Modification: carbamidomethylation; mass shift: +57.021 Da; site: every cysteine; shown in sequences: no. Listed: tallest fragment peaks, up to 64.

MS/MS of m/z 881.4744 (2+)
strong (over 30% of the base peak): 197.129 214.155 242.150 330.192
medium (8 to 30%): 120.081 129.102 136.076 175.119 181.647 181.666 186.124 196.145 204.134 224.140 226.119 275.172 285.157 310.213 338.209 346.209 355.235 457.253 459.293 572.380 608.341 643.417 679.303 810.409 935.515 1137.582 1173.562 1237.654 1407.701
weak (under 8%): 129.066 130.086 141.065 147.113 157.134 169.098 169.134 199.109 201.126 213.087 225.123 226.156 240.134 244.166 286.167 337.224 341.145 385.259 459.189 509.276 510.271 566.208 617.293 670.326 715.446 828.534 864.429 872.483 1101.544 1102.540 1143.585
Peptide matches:
1. QLIGNVSDEYALLAAGK (99%)
Chemical formula: C78H128N20O26; Calculated mass: 1760.9309 Da; Share of listed intensity explained: 48%; Bond coverage: 11 of 16; Protein: Flavin-dependent monooxygenase, oxygenase subunit HsaA (hsaA, P9WJA1); Organism: Mycobacterium tuberculosis; Observed mass: 1760.934 Da
Assignments:
129.066 int(AG)
129.102 y1-18
130.086 y1-17
136.076 imm Y
147.113 y1
186.124 y2-18
204.134 y2
214.155 a2
224.140 b2-18
225.123 b2-17
242.150 b2
275.172 y3
285.157 int(IGN)
337.224 b3-18
338.209 b3-17
346.209 y4
355.235 b3
459.293 y5
509.276 b5-17
572.380 y6
608.341 b6-17
643.417 y7
810.409 b8-17
935.515 y9
1137.582 y11
1407.701 y14

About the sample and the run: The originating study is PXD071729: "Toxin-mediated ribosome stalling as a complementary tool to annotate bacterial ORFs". The origin of the sample is Mycobacterium tuberculosis H37Rv. Digestion enzyme: trypsin. MS/MS acquired on Orbitrap Eclipse.